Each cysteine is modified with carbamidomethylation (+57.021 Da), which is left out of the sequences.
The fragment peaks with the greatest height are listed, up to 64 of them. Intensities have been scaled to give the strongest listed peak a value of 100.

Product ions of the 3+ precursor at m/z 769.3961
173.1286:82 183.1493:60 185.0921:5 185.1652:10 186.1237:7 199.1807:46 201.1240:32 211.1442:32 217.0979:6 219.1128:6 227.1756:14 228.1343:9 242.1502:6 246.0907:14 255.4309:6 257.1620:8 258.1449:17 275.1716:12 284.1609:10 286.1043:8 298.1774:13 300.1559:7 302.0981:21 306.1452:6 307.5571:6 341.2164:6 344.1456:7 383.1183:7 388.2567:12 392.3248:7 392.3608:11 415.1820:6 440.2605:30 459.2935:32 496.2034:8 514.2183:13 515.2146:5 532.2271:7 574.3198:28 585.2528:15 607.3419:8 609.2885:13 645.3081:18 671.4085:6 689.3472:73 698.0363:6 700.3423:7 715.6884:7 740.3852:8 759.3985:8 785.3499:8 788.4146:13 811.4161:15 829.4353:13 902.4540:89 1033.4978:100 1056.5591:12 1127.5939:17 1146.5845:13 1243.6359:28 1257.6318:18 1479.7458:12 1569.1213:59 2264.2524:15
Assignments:
y2 +QK 275.1716
y3 +L 388.2567
y4 +A 459.2935
y5 +D 574.3198
y6 +D 689.3472
y7 +V 788.4146
y8 +N 902.4540
y9 +M 1033.4978
y10 +I 1146.5845
y11 +P 1243.6359
b2 +IL 227.1756
b6 645.3081
b8 +LA 829.4353
y2-H2O 257.1620
y2-NH3 258.1449
b7-H2O 740.3852
b8-H2O 811.4161
a2 199.1807
internal PI-CO 183.1493
internal SP 185.0921
internal PI 211.1442
internal AF 219.1128
internal LQ 242.1502
internal MN 246.0907
internal SPI 298.1774
internal DAL 300.1559
internal DDA 302.0981
internal AFS 306.1452
internal LDD 344.1456
internal DDAL 415.1820
Possible peptides:
  ILDDSTLAFSPIMNVDDALQK, 0.90
Modified residues: none | Error: +6.6 ppm | Bonds covered: 13 of 20 | Protein match: B41 domain-containing protein (A0A3Q0KHF0) | Position in protein: 284-304 | Protein's organism: Schistosoma mansoni | Order taken from the database: D3-T6, L7-A8, F9-S10, Q20-K21

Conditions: The sample derives from Schistosoma mansoni. For digestion, trypsin was used.